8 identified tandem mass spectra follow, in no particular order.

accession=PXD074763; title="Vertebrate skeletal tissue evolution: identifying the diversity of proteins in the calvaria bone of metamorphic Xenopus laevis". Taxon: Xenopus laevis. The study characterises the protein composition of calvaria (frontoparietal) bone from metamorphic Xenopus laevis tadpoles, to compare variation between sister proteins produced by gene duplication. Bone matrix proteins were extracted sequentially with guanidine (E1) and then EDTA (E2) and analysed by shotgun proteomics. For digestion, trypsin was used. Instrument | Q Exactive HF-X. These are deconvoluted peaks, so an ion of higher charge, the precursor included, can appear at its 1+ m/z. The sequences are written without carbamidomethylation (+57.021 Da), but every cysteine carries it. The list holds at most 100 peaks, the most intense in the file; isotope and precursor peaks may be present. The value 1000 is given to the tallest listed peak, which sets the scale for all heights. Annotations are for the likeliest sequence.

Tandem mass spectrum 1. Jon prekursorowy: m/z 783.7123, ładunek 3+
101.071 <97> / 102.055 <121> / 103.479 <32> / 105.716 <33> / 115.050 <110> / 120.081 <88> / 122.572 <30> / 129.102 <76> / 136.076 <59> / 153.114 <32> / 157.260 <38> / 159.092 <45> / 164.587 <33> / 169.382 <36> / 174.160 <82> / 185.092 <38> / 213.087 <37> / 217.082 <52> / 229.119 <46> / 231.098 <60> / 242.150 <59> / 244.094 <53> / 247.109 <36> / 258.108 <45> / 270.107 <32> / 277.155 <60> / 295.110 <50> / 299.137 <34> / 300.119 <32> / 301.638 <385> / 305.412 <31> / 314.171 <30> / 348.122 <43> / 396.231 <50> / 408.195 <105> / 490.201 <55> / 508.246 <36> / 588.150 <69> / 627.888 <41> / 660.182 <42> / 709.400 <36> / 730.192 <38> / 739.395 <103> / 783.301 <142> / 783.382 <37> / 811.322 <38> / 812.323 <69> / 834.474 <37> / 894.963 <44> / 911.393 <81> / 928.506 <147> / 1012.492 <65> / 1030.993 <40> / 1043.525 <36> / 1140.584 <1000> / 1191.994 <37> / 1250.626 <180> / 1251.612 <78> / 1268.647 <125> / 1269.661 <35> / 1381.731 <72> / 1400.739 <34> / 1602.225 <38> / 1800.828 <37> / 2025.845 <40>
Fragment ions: y7 (928.506) | y8 +D (1043.525) | y9 +P (1140.584) | y10 +Q (1268.647) | y11 +I (1381.731) | y14++ +MYL (894.963) | b2 +GG (115.050) | b3 +E (244.094) | y1-H2O (129.102) | y2-NH3 (277.155) | y10-H2O (1250.626) | y10-NH3 (1251.612) | y12-NH3++ (739.395) | internal-PD-CO (185.092) | internal-PD (213.087) | internal-SE (217.082) | internal-ET (231.098) | internal-IQ (242.150) | internal-MY (295.110) | internal-PDS (300.119) | internal-SEM (348.122) | internal-MYL (408.195) | immonium Q (101.071) | immonium E (102.055) | immonium F (120.081) | immonium Y (136.076) | y10 M+1 (1269.661)
Leading candidate: GGETSEMYLIQPDSFFRPFK
Confidence: 90%
Runners-up: none found

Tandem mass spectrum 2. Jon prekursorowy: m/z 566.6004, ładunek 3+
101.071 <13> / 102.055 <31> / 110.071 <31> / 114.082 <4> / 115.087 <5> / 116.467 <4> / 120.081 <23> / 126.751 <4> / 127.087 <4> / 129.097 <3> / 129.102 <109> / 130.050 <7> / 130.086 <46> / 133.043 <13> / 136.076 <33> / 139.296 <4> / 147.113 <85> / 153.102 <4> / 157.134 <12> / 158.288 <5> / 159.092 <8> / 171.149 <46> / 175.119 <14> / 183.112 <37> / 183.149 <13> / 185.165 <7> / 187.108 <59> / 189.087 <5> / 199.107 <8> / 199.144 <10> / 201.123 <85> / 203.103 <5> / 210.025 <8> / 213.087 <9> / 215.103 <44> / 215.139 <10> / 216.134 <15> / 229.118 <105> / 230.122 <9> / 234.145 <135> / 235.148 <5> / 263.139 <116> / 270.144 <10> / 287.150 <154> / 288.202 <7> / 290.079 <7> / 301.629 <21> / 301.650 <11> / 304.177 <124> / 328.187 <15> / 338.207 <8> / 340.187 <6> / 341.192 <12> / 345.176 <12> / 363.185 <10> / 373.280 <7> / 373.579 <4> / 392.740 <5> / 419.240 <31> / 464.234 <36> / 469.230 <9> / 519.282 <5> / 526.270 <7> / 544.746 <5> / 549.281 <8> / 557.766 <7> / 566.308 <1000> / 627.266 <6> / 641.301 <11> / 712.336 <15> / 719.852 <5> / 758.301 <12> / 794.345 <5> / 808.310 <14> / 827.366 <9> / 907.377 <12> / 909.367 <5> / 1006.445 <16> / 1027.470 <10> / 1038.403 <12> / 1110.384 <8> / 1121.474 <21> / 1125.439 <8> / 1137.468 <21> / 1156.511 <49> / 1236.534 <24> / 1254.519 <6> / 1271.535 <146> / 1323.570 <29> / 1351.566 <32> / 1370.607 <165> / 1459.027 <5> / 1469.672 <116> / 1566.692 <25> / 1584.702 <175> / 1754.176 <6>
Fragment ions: y1 +K (147.113) | y2 +S (234.145) | y3 +E (363.185) | y4 +T (464.234) | y8 (1027.470) | y9 +E (1156.511) | y10 +D (1271.535) | y11 +V (1370.607) | y12 +V (1469.672) | y13 +D (1584.702) | b2 +ID (229.118) | b3 +V (328.187) | y1-H2O (129.102) | y1-NH3 (130.086) | y2-H2O (216.134) | y3-H2O (345.176) | y10-NH3 (1254.519) | y10-H2O++ (627.266) | y13-H2O (1566.692) | a2 (201.123) | internal-VV-CO (171.149) | internal-DV-CO (187.108) | internal-VV (199.144) | internal-DV (215.103) | immonium E (102.055) | immonium Y (136.076) | b2 M+1 (230.122) | y2 M+1 (235.148)
Leading candidate: IDVVDEERYDTESK
Confidence: 99%
Runners-up: none found

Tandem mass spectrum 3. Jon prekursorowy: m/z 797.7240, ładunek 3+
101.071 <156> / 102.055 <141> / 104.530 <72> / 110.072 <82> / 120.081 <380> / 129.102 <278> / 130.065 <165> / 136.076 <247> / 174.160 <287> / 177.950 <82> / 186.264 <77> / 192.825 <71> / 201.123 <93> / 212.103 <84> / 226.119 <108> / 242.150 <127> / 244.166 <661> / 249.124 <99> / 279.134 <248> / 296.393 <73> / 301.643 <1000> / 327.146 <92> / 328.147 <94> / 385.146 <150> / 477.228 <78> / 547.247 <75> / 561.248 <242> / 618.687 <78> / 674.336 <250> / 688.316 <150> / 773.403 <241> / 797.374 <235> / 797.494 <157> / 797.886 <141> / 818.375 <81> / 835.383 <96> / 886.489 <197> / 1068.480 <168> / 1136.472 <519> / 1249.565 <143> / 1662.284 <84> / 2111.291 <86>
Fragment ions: y2 +PK (244.166) | y5 +SDD (561.248) | y6 +I (674.336) | y7 +V (773.403) | y8 +L (886.489) | b6 (688.316) | b7 +F (835.383) | b10 +EGD (1136.472) | b11 +I (1249.565) | y1-H2O (129.102) | immonium Q (101.071) | immonium E (102.055) | immonium F (120.081)
Leading candidate: KSDEEVFEGDIQQLVISDDPK
Confidence: 90%
Runners-up: none found

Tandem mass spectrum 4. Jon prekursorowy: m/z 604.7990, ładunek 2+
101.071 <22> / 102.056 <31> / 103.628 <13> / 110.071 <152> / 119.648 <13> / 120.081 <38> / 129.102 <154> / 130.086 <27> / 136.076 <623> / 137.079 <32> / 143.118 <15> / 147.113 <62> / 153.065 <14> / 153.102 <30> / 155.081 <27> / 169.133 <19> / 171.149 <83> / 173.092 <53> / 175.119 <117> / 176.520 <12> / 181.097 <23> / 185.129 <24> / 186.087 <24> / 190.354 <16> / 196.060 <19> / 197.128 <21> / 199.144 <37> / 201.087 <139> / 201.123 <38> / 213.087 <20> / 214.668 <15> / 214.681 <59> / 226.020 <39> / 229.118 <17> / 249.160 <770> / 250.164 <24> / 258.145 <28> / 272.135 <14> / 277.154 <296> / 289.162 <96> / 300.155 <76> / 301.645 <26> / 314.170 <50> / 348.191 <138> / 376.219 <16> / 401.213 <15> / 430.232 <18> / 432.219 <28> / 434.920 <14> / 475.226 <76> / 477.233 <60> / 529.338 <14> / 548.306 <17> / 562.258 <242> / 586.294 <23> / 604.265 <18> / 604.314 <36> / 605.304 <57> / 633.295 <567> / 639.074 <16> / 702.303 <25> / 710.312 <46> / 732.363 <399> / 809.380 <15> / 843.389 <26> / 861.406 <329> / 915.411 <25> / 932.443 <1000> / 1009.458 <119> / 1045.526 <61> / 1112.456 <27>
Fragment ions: y1 +R (175.119) | y2 +N (289.162) | y4 +GE (475.226) | y5 +S (562.258) | y6 +A (633.295) | y7 +V (732.363) | y8 +E (861.406) | y9 +A (932.443) | y10 +L (1045.526) | b2 +YL (277.154) | b3 +A (348.191) | b4 +E (477.233) | y2-NH3 (272.135) | y8-H2O (843.389) | y9-NH3 (915.411) | a2 (249.160) | internal-AE-CO (173.092) | internal-LA (185.129) | internal-AE (201.087) | internal-EV-CO (201.123) | internal-EV (229.118) | internal-VAS (258.145) | internal-AEV (300.155) | internal-LAE (314.170) | immonium E (102.056) | immonium Y (136.076) | immonium Y M+1 (137.079) | a2 M+1 (250.164)
Leading candidate: YLAEVASGENR
Confidence: 99%
Runners-up: none found

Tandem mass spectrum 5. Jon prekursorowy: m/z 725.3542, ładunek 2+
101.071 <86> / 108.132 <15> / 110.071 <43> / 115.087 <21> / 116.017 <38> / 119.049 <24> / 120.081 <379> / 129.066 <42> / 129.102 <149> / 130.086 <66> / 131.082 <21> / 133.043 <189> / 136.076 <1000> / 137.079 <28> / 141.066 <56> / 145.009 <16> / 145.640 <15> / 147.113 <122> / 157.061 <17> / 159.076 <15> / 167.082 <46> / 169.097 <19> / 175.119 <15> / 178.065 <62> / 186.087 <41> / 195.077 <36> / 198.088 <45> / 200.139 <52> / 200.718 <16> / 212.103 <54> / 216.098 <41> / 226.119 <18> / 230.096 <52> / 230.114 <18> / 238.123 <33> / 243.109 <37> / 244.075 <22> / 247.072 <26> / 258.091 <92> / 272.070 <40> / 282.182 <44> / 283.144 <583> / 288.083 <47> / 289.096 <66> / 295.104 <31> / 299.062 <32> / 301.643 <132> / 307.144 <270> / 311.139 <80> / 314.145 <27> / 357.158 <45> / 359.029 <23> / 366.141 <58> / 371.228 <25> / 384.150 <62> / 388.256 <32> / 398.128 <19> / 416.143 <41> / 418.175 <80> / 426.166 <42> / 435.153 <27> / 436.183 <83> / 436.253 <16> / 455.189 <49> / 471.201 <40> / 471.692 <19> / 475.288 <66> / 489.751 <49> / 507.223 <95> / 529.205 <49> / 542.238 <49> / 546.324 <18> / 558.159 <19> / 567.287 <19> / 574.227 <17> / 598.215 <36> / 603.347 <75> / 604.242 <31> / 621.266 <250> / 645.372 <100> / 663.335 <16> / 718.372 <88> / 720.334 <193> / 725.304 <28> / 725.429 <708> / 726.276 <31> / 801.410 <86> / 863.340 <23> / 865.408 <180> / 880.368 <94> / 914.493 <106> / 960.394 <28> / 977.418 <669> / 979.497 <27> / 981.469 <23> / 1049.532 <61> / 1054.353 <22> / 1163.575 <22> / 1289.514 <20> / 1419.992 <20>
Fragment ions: y1 +K (147.113) | y3 +QL (388.256) | y4 +S (475.288) | y5 +A (546.324) | y6 +G (603.347) | y7 +D (718.372) | y8 +M(ox) (865.408) | y9++ +L (489.751) | y10 +A (1049.532) | y11 +N (1163.575) | b2 +GT (159.076) | b3 +A (230.114) | y1-H2O (129.102) | y1-NH3 (130.086) | y3-NH3 (371.228) | y8-CH4SO (801.410) | y9-CH4SO (914.493) | b2-H2O (141.066) | b3-H2O (212.103) | b5-NH3 (384.150) | b6-NH3 (455.189) | b7-H2O (567.287) | a2 (131.082) | immonium Q (101.071)
Leading candidate: GTAGNALM(ox)DGASQLK
Confidence: 90%
Runners-up: none found

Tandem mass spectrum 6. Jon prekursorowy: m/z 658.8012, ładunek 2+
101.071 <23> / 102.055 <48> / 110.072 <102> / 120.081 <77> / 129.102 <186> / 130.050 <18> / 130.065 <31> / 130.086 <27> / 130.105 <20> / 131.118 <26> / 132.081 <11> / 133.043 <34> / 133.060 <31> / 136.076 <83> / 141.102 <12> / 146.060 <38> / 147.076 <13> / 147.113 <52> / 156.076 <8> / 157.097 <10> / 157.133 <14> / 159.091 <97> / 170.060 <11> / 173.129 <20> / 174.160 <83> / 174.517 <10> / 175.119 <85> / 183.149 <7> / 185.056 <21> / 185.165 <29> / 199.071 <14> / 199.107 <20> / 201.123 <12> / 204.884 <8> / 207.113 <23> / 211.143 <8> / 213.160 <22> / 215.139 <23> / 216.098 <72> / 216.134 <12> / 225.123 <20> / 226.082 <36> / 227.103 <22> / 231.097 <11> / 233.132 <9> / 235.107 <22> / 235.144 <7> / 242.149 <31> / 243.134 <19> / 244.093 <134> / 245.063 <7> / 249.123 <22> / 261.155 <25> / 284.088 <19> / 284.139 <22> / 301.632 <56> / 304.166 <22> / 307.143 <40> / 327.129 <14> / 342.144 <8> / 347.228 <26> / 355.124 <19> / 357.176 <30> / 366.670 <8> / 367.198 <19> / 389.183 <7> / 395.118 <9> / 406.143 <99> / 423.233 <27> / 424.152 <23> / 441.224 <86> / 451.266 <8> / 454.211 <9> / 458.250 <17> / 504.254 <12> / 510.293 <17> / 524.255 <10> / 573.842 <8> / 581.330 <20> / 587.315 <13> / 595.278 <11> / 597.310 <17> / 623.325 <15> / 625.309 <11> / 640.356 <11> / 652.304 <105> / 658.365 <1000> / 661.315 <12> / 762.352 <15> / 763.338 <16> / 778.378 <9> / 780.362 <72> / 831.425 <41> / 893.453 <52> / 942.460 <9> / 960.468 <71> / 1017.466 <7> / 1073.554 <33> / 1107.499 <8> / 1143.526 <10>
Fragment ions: y1 +R (175.119) | y3 +FT (423.233) | y5 +GD (595.278) | y6 +G (652.304) | y7 +Q (780.362) | y8 +I (893.453) | b3 +EFM(ox) (424.152) | y7-H2O (762.352) | y7-NH3 (763.338) | b3-H2O (406.143) | a1 (102.055) | a2 (249.123) | internal-M(ox)IQ (389.183) | immonium Q (101.071) | immonium F (120.081)
Leading candidate: EFM(ox)IQGGDFTR
Confidence: 99%
Runners-up: none found

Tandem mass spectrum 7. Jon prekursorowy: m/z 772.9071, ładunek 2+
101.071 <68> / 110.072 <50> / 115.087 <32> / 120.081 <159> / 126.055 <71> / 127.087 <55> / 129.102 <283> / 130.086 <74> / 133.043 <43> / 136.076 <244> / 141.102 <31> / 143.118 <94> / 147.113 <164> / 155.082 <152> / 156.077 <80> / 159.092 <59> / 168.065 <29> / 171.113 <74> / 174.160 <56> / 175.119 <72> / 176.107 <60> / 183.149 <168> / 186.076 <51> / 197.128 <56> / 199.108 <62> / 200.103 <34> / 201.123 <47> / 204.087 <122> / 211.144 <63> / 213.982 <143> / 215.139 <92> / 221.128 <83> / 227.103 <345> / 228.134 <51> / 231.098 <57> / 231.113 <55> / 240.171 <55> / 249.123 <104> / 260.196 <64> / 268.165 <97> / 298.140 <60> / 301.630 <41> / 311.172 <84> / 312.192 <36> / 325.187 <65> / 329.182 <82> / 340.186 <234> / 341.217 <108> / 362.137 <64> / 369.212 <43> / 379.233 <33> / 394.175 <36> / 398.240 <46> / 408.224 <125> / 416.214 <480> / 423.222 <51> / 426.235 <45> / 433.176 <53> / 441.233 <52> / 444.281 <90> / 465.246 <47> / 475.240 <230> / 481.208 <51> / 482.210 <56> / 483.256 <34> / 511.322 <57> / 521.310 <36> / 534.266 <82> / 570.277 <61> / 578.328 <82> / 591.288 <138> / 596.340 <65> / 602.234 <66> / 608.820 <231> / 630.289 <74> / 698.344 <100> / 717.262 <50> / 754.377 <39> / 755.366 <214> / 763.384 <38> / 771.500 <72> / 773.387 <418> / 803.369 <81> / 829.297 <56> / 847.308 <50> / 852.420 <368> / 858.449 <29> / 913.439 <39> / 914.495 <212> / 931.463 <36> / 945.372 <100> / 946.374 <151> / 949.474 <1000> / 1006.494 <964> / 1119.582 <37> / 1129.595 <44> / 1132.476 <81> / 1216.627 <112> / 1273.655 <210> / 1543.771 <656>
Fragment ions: y1 +K (147.113) | y4 +PGD (416.214) | y8 (698.344) | y9 +G (755.366) | y10 +P (852.420) | y11 +P (949.474) | y11++ (475.240) | y12 +G (1006.494) | y13 +I (1119.582) | y14 +P (1216.627) | y14++ (608.820) | y15 +G (1273.655) | b2 +GL (171.113) | b4 +TG (329.182) | b5 +P (426.235) | b7 +IG (596.340) | b14 (1129.595) | y1-H2O (129.102) | y1-NH3 (130.086) | y11-H2O (931.463) | b4-H2O (311.172) | b5-H2O (408.224) | b6-H2O (521.310) | b7-H2O (578.328) | a2 (143.118) | a5 (398.240) | internal-GP-CO (127.087) | internal-GP (155.082) | internal-PI-CO (183.149) | internal-LT-H2O (197.128) | internal-PI (211.144) | internal-LT (215.139) | internal-GPI (268.165) | internal-GPIG (325.187) | internal-LTGP (369.212)
Leading candidate: GLTGPIGPPGPGGAPGDK
Confidence: 99%
Runners-up: none found

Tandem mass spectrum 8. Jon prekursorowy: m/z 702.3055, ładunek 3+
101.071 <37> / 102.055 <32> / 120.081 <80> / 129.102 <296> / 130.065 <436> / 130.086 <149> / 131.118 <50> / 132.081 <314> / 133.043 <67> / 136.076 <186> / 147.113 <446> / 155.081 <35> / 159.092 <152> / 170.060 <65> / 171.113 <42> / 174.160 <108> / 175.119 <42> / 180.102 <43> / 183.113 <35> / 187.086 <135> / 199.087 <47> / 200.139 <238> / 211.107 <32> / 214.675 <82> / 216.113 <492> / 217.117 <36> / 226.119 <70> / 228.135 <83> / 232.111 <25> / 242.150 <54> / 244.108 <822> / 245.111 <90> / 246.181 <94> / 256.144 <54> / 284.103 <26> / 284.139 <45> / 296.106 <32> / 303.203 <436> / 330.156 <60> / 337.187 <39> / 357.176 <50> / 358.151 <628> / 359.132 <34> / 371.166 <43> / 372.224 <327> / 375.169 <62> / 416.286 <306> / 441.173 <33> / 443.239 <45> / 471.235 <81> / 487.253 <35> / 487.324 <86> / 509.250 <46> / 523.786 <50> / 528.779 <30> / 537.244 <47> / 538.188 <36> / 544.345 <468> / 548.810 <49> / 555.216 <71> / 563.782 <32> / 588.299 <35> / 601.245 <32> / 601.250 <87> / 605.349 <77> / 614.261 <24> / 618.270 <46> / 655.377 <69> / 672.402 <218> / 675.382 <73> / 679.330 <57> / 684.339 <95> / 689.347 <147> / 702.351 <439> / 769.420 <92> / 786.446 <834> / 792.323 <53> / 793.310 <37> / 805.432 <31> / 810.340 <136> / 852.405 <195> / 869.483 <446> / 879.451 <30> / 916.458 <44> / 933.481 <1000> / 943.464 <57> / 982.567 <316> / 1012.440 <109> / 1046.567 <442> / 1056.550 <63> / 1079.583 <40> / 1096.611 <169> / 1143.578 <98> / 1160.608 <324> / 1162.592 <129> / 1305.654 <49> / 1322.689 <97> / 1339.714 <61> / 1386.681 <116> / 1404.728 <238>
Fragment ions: y1 +K (147.113) | y3 +PQ (372.224) | y4 +D (487.253) | y5 +T (588.299) | y6 +T (689.347) | y7 +Y (852.405) | y8 +C (1012.440) | b4 (441.173) | b5 +N (555.216) | b8 +PTG (810.340) | y1-H2O (129.102) | y1-NH3 (130.086) | b5-NH3 (538.188) | b8-H2O (792.323) | b8-NH3 (793.310) | immonium Q (101.071) | immonium C(cam) (133.043) | immonium Y (136.076) | immonium W (159.092)
Leading candidate: NPNDNPTGPWCYTTDPQK
Confidence: 99%
Runners-up: none found